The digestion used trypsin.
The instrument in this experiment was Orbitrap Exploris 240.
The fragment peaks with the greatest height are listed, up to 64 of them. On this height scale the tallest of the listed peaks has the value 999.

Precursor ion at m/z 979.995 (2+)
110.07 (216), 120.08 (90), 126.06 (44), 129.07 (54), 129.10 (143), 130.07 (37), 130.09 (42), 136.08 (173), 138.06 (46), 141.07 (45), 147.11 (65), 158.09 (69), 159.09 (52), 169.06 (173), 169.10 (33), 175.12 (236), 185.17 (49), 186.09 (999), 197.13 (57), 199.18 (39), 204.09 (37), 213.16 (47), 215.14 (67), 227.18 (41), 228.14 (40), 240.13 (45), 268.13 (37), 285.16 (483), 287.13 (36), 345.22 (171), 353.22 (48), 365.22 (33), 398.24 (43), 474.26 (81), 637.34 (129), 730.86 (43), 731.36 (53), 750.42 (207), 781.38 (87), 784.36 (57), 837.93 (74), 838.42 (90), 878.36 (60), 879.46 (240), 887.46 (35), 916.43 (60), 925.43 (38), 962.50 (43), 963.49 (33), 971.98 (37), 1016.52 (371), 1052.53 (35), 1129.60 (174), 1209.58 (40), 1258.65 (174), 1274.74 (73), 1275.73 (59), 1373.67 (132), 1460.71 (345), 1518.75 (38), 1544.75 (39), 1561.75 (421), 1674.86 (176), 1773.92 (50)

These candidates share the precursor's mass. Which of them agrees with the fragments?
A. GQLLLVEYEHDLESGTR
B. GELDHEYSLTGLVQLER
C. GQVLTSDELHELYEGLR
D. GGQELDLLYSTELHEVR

Option C.

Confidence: almost certain, 99%
Marked peaks:
175.12  y1 +R
345.22  y3 +GL
474.26  y4 +E
637.34  y5 +Y
750.42  y6 +L
879.46  y7 +E
1016.52  y8 +H
1129.60  y9 +L
1258.65  y10 +E
1373.67  y11 +D
1460.71  y12 +S
730.86  y12++
1561.75  y13 +T
781.38  y13++
1674.86  y14 +L
837.93  y14++
1773.92  y15 +V
887.46  y15++
186.09  b2 +GQ
285.16  b3 +V
398.24  b4 +L
1209.58  b11
1544.75  y13-NH3
169.06  b2-NH3
268.13  b3-NH3
158.09  a2
185.17  int. VL-CO
197.13  int. LT-H2O
213.16  int. VL
215.14  int. LT
228.14  int. QV
110.07  immonium H
136.08  immonium Y
731.36  y12++ isotope